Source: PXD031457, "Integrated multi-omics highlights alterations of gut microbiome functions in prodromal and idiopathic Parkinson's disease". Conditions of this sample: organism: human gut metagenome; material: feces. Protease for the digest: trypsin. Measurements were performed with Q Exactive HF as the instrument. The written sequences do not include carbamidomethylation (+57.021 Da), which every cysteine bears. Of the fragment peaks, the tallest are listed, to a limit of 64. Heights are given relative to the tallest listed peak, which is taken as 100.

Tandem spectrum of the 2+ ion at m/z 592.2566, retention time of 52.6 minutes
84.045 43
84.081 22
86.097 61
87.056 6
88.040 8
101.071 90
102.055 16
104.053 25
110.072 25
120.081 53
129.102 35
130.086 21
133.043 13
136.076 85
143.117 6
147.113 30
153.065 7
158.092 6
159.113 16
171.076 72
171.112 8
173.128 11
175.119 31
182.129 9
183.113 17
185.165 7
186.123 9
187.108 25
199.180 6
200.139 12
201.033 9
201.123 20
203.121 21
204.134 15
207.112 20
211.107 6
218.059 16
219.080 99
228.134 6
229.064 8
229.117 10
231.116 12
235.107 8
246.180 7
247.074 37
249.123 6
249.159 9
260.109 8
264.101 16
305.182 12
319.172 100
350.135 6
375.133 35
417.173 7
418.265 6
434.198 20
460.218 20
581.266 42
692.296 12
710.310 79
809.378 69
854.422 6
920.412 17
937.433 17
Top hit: DMQVEFDGSR
ID confidence: near certain
Chemical formula: C48H74N14O19S; Monoisotopic mass: 1182.4975 Da; Precursor mass error: +0.9 ppm; Explained intensity: 57%; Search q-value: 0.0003
Labelled peaks:
y1 +R 175.12
y3 +GS 319.17
y4 +D 434.20
y5 +F 581.27
y6 +E 710.31
y7 +V 809.38
y8 +Q 937.43
b2 +DM 247.07
b3 +Q 375.13
y1-NH3 158.09
y4-NH3 417.17
y6-H2O 692.30
y8-NH3 920.41
y8-H2O^2 460.22
b2-H2O 229.06
a1 88.04
a2 219.08
internal QV-CO 200.14
internal VE-CO 201.12
internal VE-H2O 211.11
internal QV 228.13
internal VE 229.12
imm. E-H2O 84.05
imm. Q 101.07
imm. E 102.06
imm. M 104.05
imm. F 120.08